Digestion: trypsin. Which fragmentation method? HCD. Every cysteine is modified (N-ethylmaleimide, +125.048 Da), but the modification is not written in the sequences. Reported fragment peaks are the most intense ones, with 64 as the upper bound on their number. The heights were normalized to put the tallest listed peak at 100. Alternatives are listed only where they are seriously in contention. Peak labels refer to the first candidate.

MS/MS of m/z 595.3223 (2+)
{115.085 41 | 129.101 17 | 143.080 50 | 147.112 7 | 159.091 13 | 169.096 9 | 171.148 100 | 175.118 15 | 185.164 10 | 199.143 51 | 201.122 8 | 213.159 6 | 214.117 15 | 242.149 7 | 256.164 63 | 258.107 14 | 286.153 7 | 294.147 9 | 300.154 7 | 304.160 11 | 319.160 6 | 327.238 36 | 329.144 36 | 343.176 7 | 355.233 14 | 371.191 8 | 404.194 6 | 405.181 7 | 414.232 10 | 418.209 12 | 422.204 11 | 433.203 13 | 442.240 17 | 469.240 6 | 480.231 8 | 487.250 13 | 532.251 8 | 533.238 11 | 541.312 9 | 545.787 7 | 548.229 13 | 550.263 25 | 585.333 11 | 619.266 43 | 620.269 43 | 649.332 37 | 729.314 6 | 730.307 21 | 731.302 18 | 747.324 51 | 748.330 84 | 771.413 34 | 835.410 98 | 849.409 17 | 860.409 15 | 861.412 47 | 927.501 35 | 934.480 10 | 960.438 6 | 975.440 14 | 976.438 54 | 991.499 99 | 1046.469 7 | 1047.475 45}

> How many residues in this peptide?
10 residues long.

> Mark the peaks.
y1-H2O (129.10), y1 (147.11), W immonium (159.09), a2 (171.15), b2 (199.14), b3 (256.16), y2 (294.15), a4 (327.24), internal-GVW (343.18), b4 (355.23), y3-H2O (404.19), y3-NH3 (405.18), y6²⁺ (418.21), y3 (422.20), y4-H2O (532.25), y4-NH3 (533.24), b5 (541.31), y9²⁺ (545.79), y4 (550.26), y5-CH4SO (585.33), y5 (649.33), y6-CH4SO (771.41), y6 (835.41), y8-CH4SO (927.50), y7 (934.48), y8 (991.50)

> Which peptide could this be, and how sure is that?
VVGVWVQQM(ox)K
Confidence: 99%

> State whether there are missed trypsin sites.
Zero.

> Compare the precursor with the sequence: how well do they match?
Compared with the calculated m/z (595.3235), the error amounts to -2.1 ppm.